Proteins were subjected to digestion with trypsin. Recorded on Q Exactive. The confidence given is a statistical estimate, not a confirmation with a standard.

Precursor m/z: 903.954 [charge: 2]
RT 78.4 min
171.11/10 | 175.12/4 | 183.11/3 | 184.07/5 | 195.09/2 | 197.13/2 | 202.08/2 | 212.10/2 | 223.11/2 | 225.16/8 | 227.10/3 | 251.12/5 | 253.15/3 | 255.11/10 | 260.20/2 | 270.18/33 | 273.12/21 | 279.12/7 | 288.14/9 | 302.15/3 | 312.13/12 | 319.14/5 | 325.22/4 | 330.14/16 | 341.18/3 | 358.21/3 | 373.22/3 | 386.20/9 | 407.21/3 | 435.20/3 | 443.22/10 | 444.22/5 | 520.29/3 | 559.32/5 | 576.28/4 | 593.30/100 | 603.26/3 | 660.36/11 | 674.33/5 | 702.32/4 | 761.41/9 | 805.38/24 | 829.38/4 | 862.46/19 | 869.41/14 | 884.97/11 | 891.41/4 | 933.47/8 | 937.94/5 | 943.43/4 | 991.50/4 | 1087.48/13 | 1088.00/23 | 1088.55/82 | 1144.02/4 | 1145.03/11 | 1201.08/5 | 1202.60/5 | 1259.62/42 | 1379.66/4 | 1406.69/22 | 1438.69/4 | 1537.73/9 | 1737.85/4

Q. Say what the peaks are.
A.
- 1088.55: y11
- 1259.62: y13
- 270.18: b3
- 1406.69: y14
- 862.46: y9
- 330.14: int. TGGN
- 660.36: y7
- 171.11: b2
- 288.14: int. GVM
- 761.41: y8
- 1537.73: y15
- 319.14: int. FGN
- 1202.60: y12
- 559.32: y6
- 702.32: b7-NH3
- 991.50: y10
- 435.20: int. GVMF
- 227.10: int. PE
- 260.20: y2
- 212.10: int. NP

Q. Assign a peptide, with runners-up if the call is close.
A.
* IGVMFGNPETTTGGNALK (90%)
* LGVMFGNPETTTGGNALK (10%)
Mass alone cannot separate the I and L versions.

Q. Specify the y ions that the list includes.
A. y2, y6, y7, y8, y9, y10, y11, y12, y13, y14 and y15.